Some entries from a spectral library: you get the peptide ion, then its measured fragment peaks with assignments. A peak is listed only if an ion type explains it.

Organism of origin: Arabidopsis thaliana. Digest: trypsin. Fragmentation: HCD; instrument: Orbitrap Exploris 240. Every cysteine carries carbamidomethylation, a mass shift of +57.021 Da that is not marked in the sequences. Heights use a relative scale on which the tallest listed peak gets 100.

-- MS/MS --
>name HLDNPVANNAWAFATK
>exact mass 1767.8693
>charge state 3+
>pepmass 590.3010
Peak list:
- (110.0716,35) H immonium
- (120.0811,80) F immonium
- (129.1027,63) y1-H2O
- (130.0868,28) y1-NH3
- (147.1133,30) y1
- (159.0925,31) W immonium
- (289.1415,12) b5++
- (466.2688,10) y4
- (480.2191,100) b4
- (537.3027,12) y5
- (676.3394,15) b6
- (723.3845,27) y6
- (747.3770,10) b7
- (1093.5513,13) y10
Conf.: 0.99